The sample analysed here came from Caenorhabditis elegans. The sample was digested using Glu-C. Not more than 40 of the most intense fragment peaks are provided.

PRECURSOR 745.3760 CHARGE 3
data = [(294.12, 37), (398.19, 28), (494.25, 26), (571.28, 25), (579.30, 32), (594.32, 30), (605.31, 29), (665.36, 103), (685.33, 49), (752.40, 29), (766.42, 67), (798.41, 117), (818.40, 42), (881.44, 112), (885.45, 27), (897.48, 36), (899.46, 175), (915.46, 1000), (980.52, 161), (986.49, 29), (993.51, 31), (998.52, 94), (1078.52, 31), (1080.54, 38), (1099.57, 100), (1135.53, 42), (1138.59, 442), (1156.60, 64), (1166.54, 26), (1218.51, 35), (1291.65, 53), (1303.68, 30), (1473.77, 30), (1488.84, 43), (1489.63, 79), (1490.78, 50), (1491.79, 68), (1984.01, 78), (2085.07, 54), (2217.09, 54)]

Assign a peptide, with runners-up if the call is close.
TQVNQNITVTGYPGDKPVATM
P(correct): 99%
Alternatives: none found

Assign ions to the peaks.
571.28  b5
594.32  internal PGDKPV
685.33  b6
798.41  b7
818.40  y8
881.44  b8-H2O
899.46  b8
915.46  y9
980.52  b9-H2O
998.52  b9
1078.52  y10
1099.57  b10
1135.53  y11
1138.59  b11-H2O
1156.60  b11
1984.01  b19
2085.07  b20

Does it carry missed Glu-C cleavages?
No missed cleavages.

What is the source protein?
Glutamyl endopeptidase (sspA, P0C1U8, Staphylococcus aureus), residues 191 to 211.

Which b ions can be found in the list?
b5, b6, b7, b8, b9, b10, b11, b19 and b20.

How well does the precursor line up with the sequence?
m/z (calc) = 745.3756; error = +0.6 ppm.